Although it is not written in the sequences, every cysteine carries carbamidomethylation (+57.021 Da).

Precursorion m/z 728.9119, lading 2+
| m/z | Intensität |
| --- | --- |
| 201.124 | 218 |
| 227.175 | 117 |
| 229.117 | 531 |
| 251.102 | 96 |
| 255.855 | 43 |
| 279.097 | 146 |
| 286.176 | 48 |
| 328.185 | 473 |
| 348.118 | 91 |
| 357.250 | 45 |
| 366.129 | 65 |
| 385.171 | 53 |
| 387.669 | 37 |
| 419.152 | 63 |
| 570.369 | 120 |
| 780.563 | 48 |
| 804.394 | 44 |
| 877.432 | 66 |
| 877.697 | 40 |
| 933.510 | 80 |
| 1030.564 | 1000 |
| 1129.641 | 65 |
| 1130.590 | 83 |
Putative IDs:
* DLVVPSFEPAVKR	probable
Calculated monoisotopic mass: 1455.8086 Da; Mass error: +0.5 ppm; Backbone bonds with an ion: 5 of 12; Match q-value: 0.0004; Protein match: Phycobiliprotein ApcE (apcE, O68973); Residues: 874-886; Observed mass: 1455.809 Da; Stretches of unproven order: D1-L2, S6-E8, P9-R13
Matched peaks: y5 at 570.369, y8 at 933.510, y9 at 1030.564, y10 at 1129.641, b2 at 229.117, b3 at 328.185, a2 at 201.124

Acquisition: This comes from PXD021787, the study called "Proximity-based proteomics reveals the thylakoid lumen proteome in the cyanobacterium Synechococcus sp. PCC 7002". Species listed for the study: Synechococcus sp. and Picosynechococcus sp. PCC 7002. Experimental condition: strain: PCC 7002; material: cells; medium: A+ medium, 37 °C, continuous light; treatment: biotin-phenol 2.5 mM 30 min then H2O2 10 mM 1 min (APEX2 labelling); extract: streptavidin enrichment of biotinylated proteins, on-bead trypsin digest. Digestion was done with trypsin. The spectra were recorded on Q Exactive HF-X. Peaks come from MaxQuant's processed lists, in which most multiply charged fragments are given as 1+.